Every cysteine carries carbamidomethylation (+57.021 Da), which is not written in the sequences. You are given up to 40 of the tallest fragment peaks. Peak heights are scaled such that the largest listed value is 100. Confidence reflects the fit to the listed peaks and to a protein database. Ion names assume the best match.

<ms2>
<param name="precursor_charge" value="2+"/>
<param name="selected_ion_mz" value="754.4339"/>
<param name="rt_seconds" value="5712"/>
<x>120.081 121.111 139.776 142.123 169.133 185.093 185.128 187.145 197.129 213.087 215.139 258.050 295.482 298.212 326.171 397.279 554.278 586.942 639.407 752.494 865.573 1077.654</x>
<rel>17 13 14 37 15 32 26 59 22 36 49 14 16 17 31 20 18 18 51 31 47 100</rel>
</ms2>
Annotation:
| m/z | ion |
|---|---|
| 185.093 | DP-CO internal |
| 185.128 | y1+ |
| 187.145 | a2+ |
| 197.129 | b2-H2O+ |
| 213.087 | DP internal |
| 215.139 | b2+ |
| 298.212 | y2+ |
| 326.171 | PDL internal |
| 397.279 | y3+ |
| 639.407 | y5+ |
| 752.494 | y6+ |
| 865.573 | y7+ |
| 1077.654 | y9+ |
Putative IDs:
1) LTTDPDLILEVLR[Label:13C(6)15N(4)], 99%
Calculated mass: 1506.8533 Da
Explained intensity: 76%
Bond coverage: 8 of 12
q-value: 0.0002
From protein: La-related protein 4 (LARP4, Q71RC2)
Protein positions: 166-178
Protein's organism: Homo sapiens
Observed mass: 1506.853 Da

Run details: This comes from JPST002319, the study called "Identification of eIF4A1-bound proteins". Taxonomy: Homo sapiens. Experimental condition: strain: HEK293; material: cells; extract: streptavidin pulldown; silac mix: light naive cells vs heavy SBP-tagged eIF4A1-expressing cells. Proteins were subjected to digestion with trypsin. These spectra were measured on Q Exactive.